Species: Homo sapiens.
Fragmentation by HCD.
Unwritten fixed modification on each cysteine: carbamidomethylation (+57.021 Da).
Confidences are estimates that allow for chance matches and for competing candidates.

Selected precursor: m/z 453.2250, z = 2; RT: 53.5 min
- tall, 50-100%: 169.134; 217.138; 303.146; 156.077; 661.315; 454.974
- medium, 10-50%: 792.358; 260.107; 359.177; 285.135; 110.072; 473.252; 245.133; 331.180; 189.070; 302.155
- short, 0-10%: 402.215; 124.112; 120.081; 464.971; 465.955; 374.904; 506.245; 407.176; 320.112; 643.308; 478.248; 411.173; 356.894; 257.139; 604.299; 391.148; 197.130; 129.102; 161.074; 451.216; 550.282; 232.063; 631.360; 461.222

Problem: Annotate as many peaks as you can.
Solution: 156.077 [y1]; 303.146 [y2]; 402.215 [y3]; 473.252 [y4]; 604.299 [y5]; 661.315 [y6]; 792.358 [y7]; 245.133 [b2]; 302.155 [b3]; 285.135 [y2-H2O]; 217.138 [a2]; 161.074 [MG-CO internal]; 189.070 [MG internal]; 260.107 [GMA internal]; 320.112 [MGM internal]; 359.177 [GMAV internal]; 391.148 [MGMA internal]; 110.072 [imm. H]; 120.081 [imm. F]

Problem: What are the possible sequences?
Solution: IMGMAVFH
Match probability: 99%
Lower-ranked matches: none in contention

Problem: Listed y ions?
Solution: y1, y2, y3, y4, y5, y6 and y7.

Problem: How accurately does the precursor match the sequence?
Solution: theoretical_mz=453.2222; error=+6.1 ppm.